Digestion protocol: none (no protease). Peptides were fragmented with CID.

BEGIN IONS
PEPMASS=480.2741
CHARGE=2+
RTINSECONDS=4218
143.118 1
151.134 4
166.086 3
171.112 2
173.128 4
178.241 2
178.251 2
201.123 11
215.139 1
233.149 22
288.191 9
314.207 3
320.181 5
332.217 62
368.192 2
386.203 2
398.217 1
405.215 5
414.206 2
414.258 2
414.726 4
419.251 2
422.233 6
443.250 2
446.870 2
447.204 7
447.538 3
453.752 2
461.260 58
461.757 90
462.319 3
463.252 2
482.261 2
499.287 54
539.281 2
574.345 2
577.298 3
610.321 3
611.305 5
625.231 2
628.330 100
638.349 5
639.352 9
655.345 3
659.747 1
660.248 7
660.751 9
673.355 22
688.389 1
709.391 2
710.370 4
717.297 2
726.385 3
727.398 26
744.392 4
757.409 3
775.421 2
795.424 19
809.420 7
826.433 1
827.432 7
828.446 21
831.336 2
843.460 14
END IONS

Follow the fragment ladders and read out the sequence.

The precursor's neutral mass is 958.534 Da, given m/z 480.2741 and charge 2+.

y-ion series, C-terminus onward, starting at 19.018 (water plus a proton):
y2 233.149: +214.131 = possibly L/I + T (order not shown)
y3 332.217: +99.068 = V
y4 461.260: +129.043 = E
y5 574.345: +113.085 = L/I
y6 688.389: +114.044 = N
y7 775.421: +87.032 = S
MH+ minus the last y ion: 184.12 = possibly A + L/I (order not shown)

b series read N-terminus first; origin at a proton (1.007):
b(n) 386.203: +385.196 = an unassigned stretch
b(n) 499.287: +113.084 = L/I
b(n) 628.330: +129.043 = E
b(n) 727.398: +99.068 = V
b(n) 828.446: +101.048 = T
The gap from the last b ion to the whole peptide (MH+, less water) is 113.08, which corresponds to L/I

Result: [184.12 Da]SNLEVTL, incomplete where a mass is shown. L stands for leucine or isoleucine, which have the same mass.

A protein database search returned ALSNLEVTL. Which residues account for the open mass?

184.12 = AL (calculated 184.121)
Its calculated mass is 958.534 Da, and the precursor gives 958.534.

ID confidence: 99%
Assignments:
m/z 173.128: internal LS-CO
m/z 201.123: internal LS
m/z 215.139: y2-H2O
m/z 233.149: y2
m/z 314.207: y3-H2O
m/z 332.217: y3
m/z 368.192: b4-H2O
m/z 386.203: b4
m/z 443.250: y4-H2O
m/z 461.260: y4
m/z 482.261: b5-NH3
m/z 499.287: b5
m/z 574.345: y5
m/z 610.321: b6-H2O
m/z 611.305: b6-NH3
m/z 628.330: b6
m/z 688.389: y6
m/z 709.391: b7-H2O
m/z 710.370: b7-NH3
m/z 727.398: b7
m/z 757.409: y7-H2O
m/z 775.421: y7
m/z 828.446: b8
Another precursor seems to contribute: FLPESVAVV (2+), giving y3 288.191, b6 673.355, b7 744.392, b8 843.460